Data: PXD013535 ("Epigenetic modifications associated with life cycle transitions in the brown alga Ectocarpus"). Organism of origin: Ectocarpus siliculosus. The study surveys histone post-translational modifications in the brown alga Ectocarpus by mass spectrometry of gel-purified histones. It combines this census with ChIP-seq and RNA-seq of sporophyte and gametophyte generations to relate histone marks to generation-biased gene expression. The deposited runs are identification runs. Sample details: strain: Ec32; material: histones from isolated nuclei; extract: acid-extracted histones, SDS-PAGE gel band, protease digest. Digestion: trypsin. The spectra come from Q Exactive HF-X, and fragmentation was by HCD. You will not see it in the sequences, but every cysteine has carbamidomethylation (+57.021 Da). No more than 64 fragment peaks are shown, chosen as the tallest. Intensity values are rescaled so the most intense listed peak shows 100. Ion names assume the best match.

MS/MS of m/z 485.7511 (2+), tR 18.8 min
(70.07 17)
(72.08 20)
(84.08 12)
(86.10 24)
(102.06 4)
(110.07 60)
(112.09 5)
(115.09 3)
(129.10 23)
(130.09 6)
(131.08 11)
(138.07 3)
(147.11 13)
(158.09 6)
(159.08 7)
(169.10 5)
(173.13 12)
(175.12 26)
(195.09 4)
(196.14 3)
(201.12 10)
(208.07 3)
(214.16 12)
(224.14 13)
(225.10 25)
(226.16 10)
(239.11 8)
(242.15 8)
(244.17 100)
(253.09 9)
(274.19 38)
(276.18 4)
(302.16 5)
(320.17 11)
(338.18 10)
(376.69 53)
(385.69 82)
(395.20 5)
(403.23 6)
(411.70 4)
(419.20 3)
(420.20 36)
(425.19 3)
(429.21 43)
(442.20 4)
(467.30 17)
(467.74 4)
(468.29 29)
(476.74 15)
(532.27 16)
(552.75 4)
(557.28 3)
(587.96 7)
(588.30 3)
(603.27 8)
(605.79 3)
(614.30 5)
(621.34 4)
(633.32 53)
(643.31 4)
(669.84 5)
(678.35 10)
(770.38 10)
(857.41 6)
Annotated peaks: 175.12 = y1; 274.19 = y2; 403.23 = y3; 532.27 = y4; 633.32 = y5; 770.38 = y6; 385.69 = y6^2; 857.41 = y7; 429.21 = y7^2; 201.12 = b2; 338.18 = b3; 158.09 = y1-17; 376.69 = y6-18^2; 420.20 = y7-18^2; 320.17 = b3-18; 173.13 = a2; 476.74 = precursor-18^2; 225.10 = int SH; 239.11 = int HT; 72.08 = immonium V; 86.10 = immonium L/I; 102.06 = immonium E; 110.07 = immonium H; 112.09 = immonium R-17
Leading candidate: LSHTEEVR [99%]
Molecular formula: C40H67N13O15
Precursor mass error: -0.3 ppm
Bonds covered: 7 of 7
Measured neutral mass: 969.488 Da
Order taken from the database: none